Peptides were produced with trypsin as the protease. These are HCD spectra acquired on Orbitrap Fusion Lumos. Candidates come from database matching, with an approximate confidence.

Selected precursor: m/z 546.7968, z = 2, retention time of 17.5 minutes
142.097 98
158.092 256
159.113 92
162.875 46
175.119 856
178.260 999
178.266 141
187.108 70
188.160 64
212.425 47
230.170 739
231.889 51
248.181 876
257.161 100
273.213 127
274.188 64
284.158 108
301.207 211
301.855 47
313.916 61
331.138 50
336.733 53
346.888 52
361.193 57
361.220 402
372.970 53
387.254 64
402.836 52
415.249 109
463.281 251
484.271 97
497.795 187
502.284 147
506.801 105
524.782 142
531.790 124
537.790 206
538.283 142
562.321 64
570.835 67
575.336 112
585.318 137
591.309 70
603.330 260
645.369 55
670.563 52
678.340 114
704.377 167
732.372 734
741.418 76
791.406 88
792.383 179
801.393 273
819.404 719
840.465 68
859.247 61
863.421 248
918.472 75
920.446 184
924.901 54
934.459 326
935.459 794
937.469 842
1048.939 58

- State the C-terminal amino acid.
  R = arginine.

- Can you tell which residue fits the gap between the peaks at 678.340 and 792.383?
  Gap of 114.043 observed, consistent with residue mass 114.043 for asparagine (N).

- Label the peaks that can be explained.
  y1 at 175.119, y2 at 274.188, y3 at 361.220, y5 at 591.309, y6 at 678.340, y7 at 792.383, b1 at 301.207, b2 at 415.249, b3 at 502.284, b4 at 603.330, b5 at 732.372, b6 at 819.404, b7 at 918.472, y1-NH3 at 158.092, y2-NH3 at 257.161, b3-H2O at 484.271, b4-H2O at 585.318, b6-H2O at 801.393, a1 at 273.213, a2 at 387.254, a4 at 575.336, a5 at 704.377, a6 at 791.406, p-H2O++ at 537.790, p-NH3++ at 538.283, SV-CO internal at 159.113, SV internal at 187.108, tag ion at 230.170

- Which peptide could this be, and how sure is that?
  #1 [TMT6plex]-ANSTESVR 99%

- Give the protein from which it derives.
  Neogenin (Neo1, A0A8C2MYE1), residues 1331 to 1338 (other genes whose proteins hold it: 1).

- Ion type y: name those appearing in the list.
  y1, y2, y3, y5, y6 and y7.

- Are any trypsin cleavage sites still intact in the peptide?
  The peptide contains none.

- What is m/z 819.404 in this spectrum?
  The peak at m/z 819.404 belongs to b6, i.e. the first 6 residues (ANSTES), charge 1+.